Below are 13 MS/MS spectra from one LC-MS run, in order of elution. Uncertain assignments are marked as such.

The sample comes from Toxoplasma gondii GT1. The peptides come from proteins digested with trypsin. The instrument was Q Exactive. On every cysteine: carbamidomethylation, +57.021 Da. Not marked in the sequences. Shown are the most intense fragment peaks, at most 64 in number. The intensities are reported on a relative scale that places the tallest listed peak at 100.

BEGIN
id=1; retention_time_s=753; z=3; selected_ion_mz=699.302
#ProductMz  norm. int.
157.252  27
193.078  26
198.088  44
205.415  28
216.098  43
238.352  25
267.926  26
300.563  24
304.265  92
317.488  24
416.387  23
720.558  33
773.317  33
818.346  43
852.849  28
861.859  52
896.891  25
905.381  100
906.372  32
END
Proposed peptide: GASASSSENVDEKEGENEEK (0.60)
Ion assignments:
198.088 b3-H2O
216.098 b3
773.317 b9-H2O
818.346 y14(2+)
852.849 y15-H2O(2+)
861.859 y15(2+)
905.381 y16(2+)

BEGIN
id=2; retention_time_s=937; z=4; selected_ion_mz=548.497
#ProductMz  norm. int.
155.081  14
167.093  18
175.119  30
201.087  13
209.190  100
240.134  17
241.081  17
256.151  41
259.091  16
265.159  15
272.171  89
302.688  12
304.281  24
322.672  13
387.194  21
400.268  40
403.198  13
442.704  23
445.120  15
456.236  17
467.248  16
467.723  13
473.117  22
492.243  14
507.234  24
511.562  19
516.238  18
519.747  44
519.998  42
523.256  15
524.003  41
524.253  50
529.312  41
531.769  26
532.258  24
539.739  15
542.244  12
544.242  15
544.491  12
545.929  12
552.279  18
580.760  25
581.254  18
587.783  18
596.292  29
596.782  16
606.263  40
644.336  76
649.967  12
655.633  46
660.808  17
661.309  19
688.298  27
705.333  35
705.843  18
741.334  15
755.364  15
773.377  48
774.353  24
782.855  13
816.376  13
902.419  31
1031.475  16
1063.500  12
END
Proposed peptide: no confident match

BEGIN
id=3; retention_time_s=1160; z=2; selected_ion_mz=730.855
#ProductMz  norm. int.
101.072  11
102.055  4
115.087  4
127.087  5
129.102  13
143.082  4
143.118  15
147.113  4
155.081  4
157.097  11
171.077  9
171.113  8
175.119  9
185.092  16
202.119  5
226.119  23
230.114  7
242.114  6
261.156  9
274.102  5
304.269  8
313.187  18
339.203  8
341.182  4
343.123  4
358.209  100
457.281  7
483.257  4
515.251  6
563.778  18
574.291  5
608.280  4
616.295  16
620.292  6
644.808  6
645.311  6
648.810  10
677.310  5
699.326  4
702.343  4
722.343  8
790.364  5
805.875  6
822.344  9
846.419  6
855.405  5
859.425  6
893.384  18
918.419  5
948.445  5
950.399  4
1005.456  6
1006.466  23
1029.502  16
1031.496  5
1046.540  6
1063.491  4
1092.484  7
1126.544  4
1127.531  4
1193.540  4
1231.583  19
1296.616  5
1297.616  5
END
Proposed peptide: GPLTSSSEGAPSSQR (0.90)
Ion assignments:
101.072 imm Q
102.055 imm E
127.087 a2
155.081 b2
175.119 y1
574.291 y5
644.808 y13-H2O(2+)
645.311 y13-NH3(2+)
702.343 y7
722.343 prec-NH3(2+)
918.419 y9
1005.456 y10
1092.484 y11
1193.540 y12

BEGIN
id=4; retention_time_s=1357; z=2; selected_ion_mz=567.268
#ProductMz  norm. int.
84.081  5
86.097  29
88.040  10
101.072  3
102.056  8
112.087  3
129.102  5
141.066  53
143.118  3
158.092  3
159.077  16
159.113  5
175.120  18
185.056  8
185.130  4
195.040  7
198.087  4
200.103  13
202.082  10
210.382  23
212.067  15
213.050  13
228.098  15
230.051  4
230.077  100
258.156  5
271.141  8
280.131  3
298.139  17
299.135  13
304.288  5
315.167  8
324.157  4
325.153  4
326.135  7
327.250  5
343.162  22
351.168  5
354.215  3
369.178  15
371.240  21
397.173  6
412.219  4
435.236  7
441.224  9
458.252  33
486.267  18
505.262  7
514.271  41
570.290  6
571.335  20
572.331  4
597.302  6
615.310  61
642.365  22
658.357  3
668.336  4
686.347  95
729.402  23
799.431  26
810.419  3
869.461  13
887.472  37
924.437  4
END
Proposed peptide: unidentified

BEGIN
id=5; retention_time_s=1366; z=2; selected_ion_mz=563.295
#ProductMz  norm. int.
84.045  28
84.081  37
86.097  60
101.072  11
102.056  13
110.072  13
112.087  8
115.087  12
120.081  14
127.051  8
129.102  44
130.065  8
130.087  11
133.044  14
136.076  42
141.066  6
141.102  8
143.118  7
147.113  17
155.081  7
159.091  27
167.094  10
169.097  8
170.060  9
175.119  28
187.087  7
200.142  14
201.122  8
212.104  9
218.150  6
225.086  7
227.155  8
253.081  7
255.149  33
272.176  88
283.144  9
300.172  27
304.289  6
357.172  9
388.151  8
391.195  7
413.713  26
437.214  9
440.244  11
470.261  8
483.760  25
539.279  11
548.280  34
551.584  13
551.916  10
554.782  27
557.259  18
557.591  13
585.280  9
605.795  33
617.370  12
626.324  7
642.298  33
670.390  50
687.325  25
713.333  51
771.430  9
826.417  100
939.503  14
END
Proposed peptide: unknown

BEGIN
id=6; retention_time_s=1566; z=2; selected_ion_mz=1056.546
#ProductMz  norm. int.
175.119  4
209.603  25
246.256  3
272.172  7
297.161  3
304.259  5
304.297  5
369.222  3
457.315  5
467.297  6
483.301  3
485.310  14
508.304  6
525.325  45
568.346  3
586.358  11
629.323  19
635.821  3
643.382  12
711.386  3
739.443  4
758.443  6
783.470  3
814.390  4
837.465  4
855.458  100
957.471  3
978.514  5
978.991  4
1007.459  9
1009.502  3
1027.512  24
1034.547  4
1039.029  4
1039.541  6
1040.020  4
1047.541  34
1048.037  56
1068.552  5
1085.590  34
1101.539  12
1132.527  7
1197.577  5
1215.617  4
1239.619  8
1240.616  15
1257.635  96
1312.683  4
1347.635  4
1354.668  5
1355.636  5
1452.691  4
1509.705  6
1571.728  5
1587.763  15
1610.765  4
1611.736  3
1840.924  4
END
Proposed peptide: no reliable match

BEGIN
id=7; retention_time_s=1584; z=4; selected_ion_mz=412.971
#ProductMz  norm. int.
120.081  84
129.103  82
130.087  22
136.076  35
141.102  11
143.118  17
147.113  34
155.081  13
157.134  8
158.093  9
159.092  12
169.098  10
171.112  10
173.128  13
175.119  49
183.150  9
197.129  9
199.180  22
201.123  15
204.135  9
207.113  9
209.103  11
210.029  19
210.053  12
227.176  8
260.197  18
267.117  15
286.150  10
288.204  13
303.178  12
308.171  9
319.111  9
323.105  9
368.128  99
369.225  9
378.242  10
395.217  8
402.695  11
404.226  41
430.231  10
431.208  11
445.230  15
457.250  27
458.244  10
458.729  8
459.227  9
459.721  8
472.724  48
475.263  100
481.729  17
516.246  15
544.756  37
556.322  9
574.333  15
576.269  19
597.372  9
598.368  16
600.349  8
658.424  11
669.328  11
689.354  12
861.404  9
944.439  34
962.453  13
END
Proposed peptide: unassigned

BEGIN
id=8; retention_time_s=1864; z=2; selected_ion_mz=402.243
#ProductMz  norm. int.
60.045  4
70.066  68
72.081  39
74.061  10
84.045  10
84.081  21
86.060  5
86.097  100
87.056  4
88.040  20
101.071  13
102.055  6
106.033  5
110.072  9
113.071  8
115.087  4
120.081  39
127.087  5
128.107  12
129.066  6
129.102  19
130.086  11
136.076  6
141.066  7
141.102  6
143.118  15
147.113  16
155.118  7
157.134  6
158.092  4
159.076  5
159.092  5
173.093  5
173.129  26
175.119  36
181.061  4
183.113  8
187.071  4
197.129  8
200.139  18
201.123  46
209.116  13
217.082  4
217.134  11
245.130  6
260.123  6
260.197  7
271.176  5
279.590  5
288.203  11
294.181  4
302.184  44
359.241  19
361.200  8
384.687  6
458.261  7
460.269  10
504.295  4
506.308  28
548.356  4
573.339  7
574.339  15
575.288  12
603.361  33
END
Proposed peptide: VTPFALR (0.75)
Ion assignments:
70.066 imm P
72.081 imm V
74.061 imm T
86.097 imm L/I
120.081 imm F
158.092 y1-NH3
173.129 a2
175.119 y1
183.113 b2-H2O
201.123 b2
217.134 int(PF-CO)
245.130 int(PF)
271.176 y2-NH3
288.203 y2
302.184 y5(2+)
359.241 y3
506.308 y4
603.361 y5

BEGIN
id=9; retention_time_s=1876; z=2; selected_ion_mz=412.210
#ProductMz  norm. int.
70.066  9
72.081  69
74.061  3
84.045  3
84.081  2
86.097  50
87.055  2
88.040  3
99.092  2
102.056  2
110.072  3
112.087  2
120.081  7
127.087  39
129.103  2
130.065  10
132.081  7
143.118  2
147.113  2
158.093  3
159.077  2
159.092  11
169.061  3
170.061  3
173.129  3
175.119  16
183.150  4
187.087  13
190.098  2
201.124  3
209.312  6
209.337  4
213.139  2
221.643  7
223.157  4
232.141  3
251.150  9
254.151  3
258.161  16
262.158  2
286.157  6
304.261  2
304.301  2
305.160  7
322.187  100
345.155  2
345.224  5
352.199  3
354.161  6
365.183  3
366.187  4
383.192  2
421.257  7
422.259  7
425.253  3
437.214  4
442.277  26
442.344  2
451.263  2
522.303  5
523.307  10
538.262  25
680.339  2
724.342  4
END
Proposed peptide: unidentified
Some peaks fit a peptide that may have been co-isolated: HLTVNDLPLGR (3+), giving y1 175.119, y2 232.141, b2 251.150, y3 345.224, b3 352.199, y4 442.277, b4 451.263, b6 680.339

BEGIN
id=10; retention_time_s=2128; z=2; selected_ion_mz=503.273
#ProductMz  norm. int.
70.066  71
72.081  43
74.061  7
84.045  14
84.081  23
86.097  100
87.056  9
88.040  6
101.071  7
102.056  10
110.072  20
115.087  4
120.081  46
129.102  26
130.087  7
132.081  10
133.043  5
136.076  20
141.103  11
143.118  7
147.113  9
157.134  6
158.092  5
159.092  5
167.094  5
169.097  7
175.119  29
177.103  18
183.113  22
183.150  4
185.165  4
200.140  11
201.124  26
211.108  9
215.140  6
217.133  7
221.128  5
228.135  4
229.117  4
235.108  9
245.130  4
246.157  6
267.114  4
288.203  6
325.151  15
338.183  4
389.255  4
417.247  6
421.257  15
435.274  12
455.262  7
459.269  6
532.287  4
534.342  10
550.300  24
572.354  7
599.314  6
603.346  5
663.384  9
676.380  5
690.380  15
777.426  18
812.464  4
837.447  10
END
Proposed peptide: EVNLEFVR (0.85)
Ion assignments:
72.081 imm V
84.045 imm E-H2O
86.097 imm L/I
87.056 imm N
102.056 a1
120.081 imm F
158.092 y1-NH3
175.119 y1
200.140 int(NL-CO)
201.124 a2
211.108 b2-H2O
228.135 int(NL)
229.117 b2
325.151 b3-H2O
421.257 y3
532.287 y4-H2O
550.300 y4
663.384 y5
777.426 y6

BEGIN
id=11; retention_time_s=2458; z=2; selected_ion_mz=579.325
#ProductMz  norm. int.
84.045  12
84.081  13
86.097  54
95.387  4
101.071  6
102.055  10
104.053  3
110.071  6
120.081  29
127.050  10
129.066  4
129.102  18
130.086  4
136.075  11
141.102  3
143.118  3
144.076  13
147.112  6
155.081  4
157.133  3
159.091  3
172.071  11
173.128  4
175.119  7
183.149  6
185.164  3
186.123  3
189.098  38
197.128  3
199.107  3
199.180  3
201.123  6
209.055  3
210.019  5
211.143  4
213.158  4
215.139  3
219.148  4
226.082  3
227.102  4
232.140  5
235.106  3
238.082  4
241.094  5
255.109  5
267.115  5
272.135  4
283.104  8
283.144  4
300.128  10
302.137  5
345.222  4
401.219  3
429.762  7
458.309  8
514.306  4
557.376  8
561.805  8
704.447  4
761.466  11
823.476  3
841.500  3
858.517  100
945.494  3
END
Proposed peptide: unknown

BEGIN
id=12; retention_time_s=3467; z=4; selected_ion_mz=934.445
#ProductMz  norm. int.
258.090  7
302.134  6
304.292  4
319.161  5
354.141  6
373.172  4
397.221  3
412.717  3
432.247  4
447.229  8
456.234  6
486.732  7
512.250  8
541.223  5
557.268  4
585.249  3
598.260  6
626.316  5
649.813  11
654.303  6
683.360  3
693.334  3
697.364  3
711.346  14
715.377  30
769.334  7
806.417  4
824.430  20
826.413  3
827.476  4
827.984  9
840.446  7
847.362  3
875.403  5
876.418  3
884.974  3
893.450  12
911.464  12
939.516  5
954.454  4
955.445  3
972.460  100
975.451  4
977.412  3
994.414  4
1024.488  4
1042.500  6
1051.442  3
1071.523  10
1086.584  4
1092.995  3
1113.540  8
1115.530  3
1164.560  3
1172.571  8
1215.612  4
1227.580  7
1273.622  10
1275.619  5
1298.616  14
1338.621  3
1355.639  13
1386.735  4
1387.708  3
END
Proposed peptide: none found

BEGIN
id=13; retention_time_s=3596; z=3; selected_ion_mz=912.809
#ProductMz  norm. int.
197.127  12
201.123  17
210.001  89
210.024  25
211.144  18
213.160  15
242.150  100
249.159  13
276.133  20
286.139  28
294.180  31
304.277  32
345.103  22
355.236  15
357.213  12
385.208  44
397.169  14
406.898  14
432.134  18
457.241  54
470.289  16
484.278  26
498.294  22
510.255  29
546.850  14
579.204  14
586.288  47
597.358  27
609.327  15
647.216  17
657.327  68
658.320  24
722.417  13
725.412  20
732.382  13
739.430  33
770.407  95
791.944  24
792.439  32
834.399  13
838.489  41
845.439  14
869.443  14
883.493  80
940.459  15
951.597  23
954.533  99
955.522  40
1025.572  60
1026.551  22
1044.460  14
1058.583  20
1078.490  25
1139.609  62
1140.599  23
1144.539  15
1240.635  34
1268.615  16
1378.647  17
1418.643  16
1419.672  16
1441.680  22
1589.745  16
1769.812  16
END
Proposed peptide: unidentified